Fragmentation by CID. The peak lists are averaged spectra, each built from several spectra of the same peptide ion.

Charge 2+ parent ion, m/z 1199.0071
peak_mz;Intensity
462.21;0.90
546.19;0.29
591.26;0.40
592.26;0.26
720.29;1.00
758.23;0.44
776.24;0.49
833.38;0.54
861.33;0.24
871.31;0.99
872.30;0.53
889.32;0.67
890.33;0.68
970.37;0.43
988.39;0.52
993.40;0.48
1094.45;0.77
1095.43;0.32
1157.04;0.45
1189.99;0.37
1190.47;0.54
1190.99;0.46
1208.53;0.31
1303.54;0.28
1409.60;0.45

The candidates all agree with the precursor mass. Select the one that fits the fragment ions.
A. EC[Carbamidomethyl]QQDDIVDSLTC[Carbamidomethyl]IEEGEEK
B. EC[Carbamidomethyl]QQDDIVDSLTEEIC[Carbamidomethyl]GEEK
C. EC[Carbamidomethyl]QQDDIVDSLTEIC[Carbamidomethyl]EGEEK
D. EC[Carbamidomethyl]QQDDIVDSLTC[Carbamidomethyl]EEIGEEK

The answer is EC[Carbamidomethyl]QQDDIVDSLTC[Carbamidomethyl]IEEGEEK, option A. Matched b and y ions per candidate: 13 for A, 10 for B, 11 for C and 11 for D.

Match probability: 99%
Ions assigned: 462.21 (y4); 591.26 (y5 +E); 720.29 (y6 +E); 833.38 (y7 +I); 993.40 (y8 +C[Carbamidomethyl]); 1094.45 (y9 +T); 1409.60 (y12 +DSL); 546.19 (b4); 776.24 (b6 +DD); 889.32 (b7 +I); 988.39 (b8 +V); 1190.47 (b10 +DS); 1303.54 (b11 +L); 758.23 (b6-H2O); 871.31 (b7-H2O); 872.30 (b7-NH3); 970.37 (b8-H2O); 861.33 (a7); 1189.99 (precursor-H2O²⁺); 890.33 (b7 isotope)